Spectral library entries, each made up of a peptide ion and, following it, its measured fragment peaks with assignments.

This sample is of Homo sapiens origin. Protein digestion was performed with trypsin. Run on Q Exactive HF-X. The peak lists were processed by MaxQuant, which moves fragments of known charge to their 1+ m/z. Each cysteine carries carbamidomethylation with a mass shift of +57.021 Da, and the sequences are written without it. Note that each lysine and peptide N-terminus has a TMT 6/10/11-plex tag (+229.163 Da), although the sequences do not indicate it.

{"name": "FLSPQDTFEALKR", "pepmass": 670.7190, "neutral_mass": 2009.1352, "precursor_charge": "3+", "masses": [110.071, 120.081, 136.076, 157.097, 159.092, 173.150, 175.119, 226.119, 230.170, 245.165, 263.139, 272.172, 301.243, 329.238, 341.145, 349.243, 376.275, 377.238, 442.323, 443.218, 460.251, 490.323, 541.391, 558.309, 577.355, 610.412, 628.424, 639.398, 646.352, 667.434, 674.347, 685.445, 698.435, 716.497, 770.534, 787.432, 798.529, 802.465, 917.493, 1028.588, 1090.557, 1093.656, 1271.671, 1278.672, 1340.849, 1343.679, 1433.794, 1457.752, 1520.827, 1584.770, 1601.804, 1629.761, 1633.909, 1670.824, 1688.837, 1767.872, 1780.977, 1785.890, 1835.994, 1852.015, 1855.023, 1882.941, 1993.128, 2011.144], "heights": [16.0, 18.0, 13.1, 4.9, 4.9, 4.1, 30.7, 4.8, 54.2, 4.9, 18.1, 15.4, 7.5, 19.4, 7.0, 7.1, 8.4, 17.5, 28.0, 31.5, 5.3, 13.0, 15.4, 4.0, 26.4, 7.1, 18.4, 6.7, 7.6, 11.9, 6.6, 55.4, 4.3, 14.6, 11.4, 6.3, 16.3, 4.0, 7.9, 17.8, 4.4, 35.0, 4.1, 4.4, 21.9, 4.1, 31.4, 4.0, 15.4, 10.5, 9.5, 5.9, 8.6, 4.1, 24.8, 6.6, 4.2, 34.5, 12.5, 8.6, 30.8, 14.5, 4.5, 100.0], "ann": ["", "imm(F)", "", "", "", "", "y(1)", "", "tag ion", "", "", "", "", "", "int. PQD", "a(1)", "", "b(1)", "", "", "", "b(2)", "", "", "b(3)", "", "", "", "", "", "", "", "", "y(4)", "", "", "", "b(5)", "b(6)", "", "", "y(7)", "", "", "", "", "y(10)", "", "y(11)", "", "", "", "y(12)", "", "", "", "", "", "", "", "", "", "", ""]}
Posterior probability: 0.99

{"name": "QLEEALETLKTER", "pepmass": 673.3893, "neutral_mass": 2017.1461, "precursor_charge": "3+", "masses": [101.071, 102.055, 110.071, 120.081, 136.076, 171.076, 173.150, 175.119, 176.160, 186.153, 188.160, 230.170, 243.134, 248.180, 254.113, 287.195, 315.259, 330.232, 343.254, 358.228, 376.275, 402.183, 406.265, 430.286, 433.297, 434.260, 460.279, 471.313, 475.344, 500.339, 505.318, 534.345, 573.344, 580.366, 600.355, 604.387, 729.398, 743.431, 788.473, 800.438, 913.518, 914.587, 976.600, 1042.558, 1105.639, 1189.715, 1289.763, 1301.771, 1346.838, 1419.809, 1445.899, 1543.899, 1614.959, 1643.968, 1661.936, 1675.988, 1861.023, 1863.125, 1864.021, 1975.125, 2001.134, 2018.134, 2018.248, 2663.396], "heights": [5.6, 9.3, 25.2, 13.1, 11.5, 4.9, 8.6, 28.7, 7.5, 5.8, 6.3, 100.0, 5.8, 7.1, 5.3, 9.2, 7.1, 5.1, 9.2, 16.3, 44.5, 6.3, 5.6, 9.1, 7.6, 9.0, 7.8, 6.5, 11.7, 8.8, 8.0, 5.1, 5.5, 6.7, 10.4, 8.3, 13.7, 7.4, 13.6, 24.9, 5.8, 9.9, 14.2, 4.7, 6.0, 19.8, 11.4, 11.8, 78.1, 8.7, 5.1, 11.6, 4.6, 5.6, 14.5, 13.5, 16.6, 40.8, 14.8, 8.5, 5.9, 74.3, 51.1, 7.3], "ann": ["imm(Q)", "imm(E)", "", "", "", "", "", "y(1)", "", "", "", "tag ion", "", "", "", "", "", "a(1)", "", "b(1)", "", "", "", "", "", "", "", "b(2)", "", "", "", "", "", "", "b(3)", "", "b(4)", "", "", "b(5)", "b(6)", "", "y(6)", "b(7)", "y(7)", "", "y(9)", "", "", "", "", "", "", "", "", "", "", "", "", "", "", "", "", ""]}
Posterior probability: 0.99

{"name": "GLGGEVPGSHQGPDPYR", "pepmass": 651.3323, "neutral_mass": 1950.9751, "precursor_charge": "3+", "masses": [101.071, 102.055, 110.071, 115.086, 155.081, 155.093, 158.092, 175.119, 197.103, 225.098, 226.119, 230.170, 233.128, 242.113, 266.125, 287.191, 321.156, 351.177, 379.172, 380.156, 396.199, 400.275, 418.208, 435.235, 457.297, 458.280, 473.329, 507.231, 514.318, 539.306, 559.329, 569.314, 601.862, 615.366, 615.859, 643.361, 647.315, 654.331, 673.409, 704.336, 714.435, 742.429, 776.332, 782.390, 784.439, 815.367, 832.394, 896.506, 955.542, 965.526, 969.454, 983.536, 1039.527, 1092.599, 1113.506, 1120.594, 1138.635, 1145.609, 1210.559, 1248.652, 1257.796, 1273.709, 1301.728, 1517.754], "heights": [3.6, 3.3, 36.6, 3.0, 5.0, 2.9, 4.1, 27.8, 2.8, 3.9, 3.6, 15.7, 4.3, 4.3, 5.8, 3.0, 3.0, 7.1, 3.8, 3.1, 3.5, 5.3, 8.7, 100.0, 4.0, 9.1, 4.2, 6.0, 10.2, 7.6, 21.4, 4.8, 5.0, 22.9, 5.9, 74.8, 4.0, 4.0, 3.0, 24.9, 12.9, 39.6, 7.1, 6.3, 6.0, 7.2, 11.2, 6.7, 4.3, 5.8, 6.6, 11.4, 6.3, 3.3, 5.1, 4.6, 4.0, 6.0, 21.3, 4.5, 3.9, 8.6, 35.9, 5.8], "ann": ["imm(Q)", "imm(E)", "imm(H)", "", "int. PG", "", "y(1)-NH3", "y(1)", "int. SH-CO", "int. SH", "", "tag ion", "", "int. PGS", "int. HQ", "b(1)", "y(2)-NH3", "", "int. PGSH", "", "", "b(2)", "y(3)-NH3", "y(3)", "b(3)", "", "", "int. PGSHQ", "b(4)", "", "", "", "", "a(5)", "", "b(5)", "y(5)", "", "", "y(6)", "a(6)", "b(6)", "", "", "", "y(7)-NH3", "y(7)", "b(8)", "a(9)", "b(9)-H2O", "y(8)", "b(9)", "", "a(10)", "y(10)", "b(10)", "", "", "y(11)", "b(11)", "", "", "", "b(14)"]}
Posterior probability: 0.99

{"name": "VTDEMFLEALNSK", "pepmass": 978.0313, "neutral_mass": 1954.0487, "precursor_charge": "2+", "masses": [110.071, 120.081, 136.076, 143.118, 171.113, 173.150, 175.119, 181.097, 199.108, 228.134, 230.170, 266.114, 284.124, 296.125, 300.156, 301.243, 310.140, 328.151, 329.239, 343.254, 376.276, 399.188, 414.292, 430.286, 463.308, 482.225, 545.313, 577.351, 624.429, 646.362, 674.356, 690.435, 725.476, 761.473, 805.396, 812.509, 813.512, 890.516, 909.524, 924.468, 927.536, 928.539, 952.464, 1003.602, 1025.593, 1065.548, 1108.627, 1125.638, 1150.666, 1194.593, 1237.669, 1255.679, 1265.628, 1281.705, 1308.709, 1326.719, 1391.743, 1409.756, 1452.797, 1480.796, 1698.914, 1797.932, 1937.040, 1955.057], "heights": [11.8, 5.2, 5.0, 4.4, 8.8, 5.4, 5.5, 23.4, 9.0, 12.5, 86.5, 4.8, 7.1, 5.1, 4.4, 18.9, 20.3, 12.1, 19.9, 12.1, 21.3, 6.9, 32.3, 5.7, 15.4, 15.6, 37.5, 16.8, 34.6, 4.9, 20.4, 13.4, 20.0, 13.4, 18.8, 5.1, 10.1, 9.9, 5.5, 7.1, 47.4, 100.0, 18.5, 9.8, 9.9, 10.9, 10.9, 23.0, 6.5, 19.4, 24.8, 12.4, 14.3, 4.8, 5.8, 9.7, 7.1, 10.5, 4.5, 7.9, 7.0, 20.8, 9.7, 98.2], "ann": ["", "imm(F)", "", "", "", "", "", "", "", "", "tag ion", "", "", "", "", "a(1)", "", "", "b(1)", "", "y(1)", "", "", "b(2)", "y(2)", "", "b(3)", "y(3)", "", "a(4)", "b(4)", "y(4)", "", "y(5)", "b(5)", "", "", "y(6)", "", "a(6)", "", "", "b(6)", "y(7)", "", "b(7)", "", "", "y(8)", "b(8)", "", "", "b(9)", "y(9)", "", "", "", "", "", "", "", "", "", "parent"]}
Posterior probability: 0.99

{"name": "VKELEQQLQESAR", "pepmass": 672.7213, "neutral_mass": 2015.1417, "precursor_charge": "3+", "masses": [101.071, 102.055, 110.071, 120.081, 136.076, 158.092, 171.076, 173.092, 173.150, 175.119, 187.071, 189.087, 228.098, 230.170, 245.077, 248.181, 258.108, 279.109, 301.243, 314.098, 328.221, 329.238, 333.188, 343.254, 347.139, 376.276, 400.276, 471.313, 473.329, 477.324, 513.360, 544.338, 559.296, 579.372, 584.397, 601.350, 608.371, 637.355, 655.434, 664.398, 703.372, 721.456, 770.461, 787.543, 815.539, 834.539, 871.506, 899.505, 928.623, 968.524, 986.539, 1029.671, 1057.666, 1185.726, 1213.627, 1285.784, 1313.783, 1426.864, 1703.896, 1842.006, 1861.030, 1933.144, 1999.128, 2017.150], "heights": [6.1, 13.3, 20.8, 6.1, 13.7, 4.5, 5.5, 5.6, 5.8, 18.0, 5.9, 4.1, 10.4, 66.9, 9.7, 12.4, 6.0, 5.7, 4.2, 5.9, 4.8, 6.6, 6.2, 6.9, 4.6, 22.2, 9.6, 8.9, 17.6, 9.8, 20.5, 8.1, 4.6, 4.7, 29.0, 4.6, 32.3, 8.7, 27.8, 5.7, 5.1, 10.2, 44.0, 4.8, 15.1, 7.5, 4.8, 22.1, 6.7, 9.0, 11.0, 6.8, 14.4, 13.1, 13.4, 5.6, 18.4, 6.6, 4.9, 12.0, 58.5, 7.2, 13.0, 100.0], "ann": ["imm(Q)", "imm(E)", "", "", "", "y(1)-NH3", "", "", "", "y(1)", "", "", "", "tag ion", "", "", "", "", "a(1)", "", "", "b(1)", "y(3)", "", "", "", "", "", "", "", "", "", "", "", "", "", "", "", "", "", "y(6)", "", "", "a(3)", "b(3)", "", "", "", "b(4)", "", "", "a(5)", "b(5)", "b(6)", "", "a(7)", "b(7)", "b(8)", "", "", "", "", "", ""]}
Posterior probability: 0.99